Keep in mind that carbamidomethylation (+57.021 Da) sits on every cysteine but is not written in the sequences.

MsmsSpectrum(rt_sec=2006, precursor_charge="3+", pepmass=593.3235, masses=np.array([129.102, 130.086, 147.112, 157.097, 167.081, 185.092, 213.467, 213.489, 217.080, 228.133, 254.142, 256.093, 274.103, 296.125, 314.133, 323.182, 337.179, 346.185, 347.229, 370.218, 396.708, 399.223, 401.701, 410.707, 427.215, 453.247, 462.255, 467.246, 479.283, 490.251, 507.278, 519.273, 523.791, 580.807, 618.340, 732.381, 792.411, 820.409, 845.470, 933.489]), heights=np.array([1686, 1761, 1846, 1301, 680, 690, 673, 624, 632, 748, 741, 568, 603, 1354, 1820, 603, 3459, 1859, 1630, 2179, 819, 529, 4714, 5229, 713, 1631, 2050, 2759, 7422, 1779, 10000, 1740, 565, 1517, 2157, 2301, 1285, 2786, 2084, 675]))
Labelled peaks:
147.112,y1 +K
347.229,y3 +TV
462.255,y4 +D
519.273,y5 +G
618.340,y6 +V
732.381,y7 +N
845.470,y8 +L
370.218,b3 +RVN
507.278,b4 +H
254.142,b4++
346.185,b6++ +PS
820.409,b7 +E
410.707,b7++
933.489,b8 +I
467.246,b8++
523.791,b9++ +L
580.807,b10++ +N
129.102,y1-H2O
130.086,y1-NH3
490.251,b4-NH3
337.179,b6-H2O++
401.701,b7-H2O++
479.283,a4
792.411,a7
157.097,internal VG
167.081,internal PS-H2O
185.092,internal PS
217.080,internal SE
228.133,internal LN
256.093,internal GDT-H2O
274.103,internal GDT
296.125,internal PSE-H2O
314.133,internal PSE
427.215,internal PSEI
Best match: RVNHPSEILNVGDTVK, 99%
Elemental formula: C76H128N24O25
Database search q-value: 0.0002
Order not fixed by the main ion series: R1-N3, P5-S6, T14-V15

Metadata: Species sampled: Hyphomicrobium sp. MC8b. Sample conditions: strain: MC8b; material: cells; medium: mineral minimal medium; time: exponential phase; genome: PRJEB40967. Protein cleavage by trypsin. The mass spectrometer was Q Exactive HF.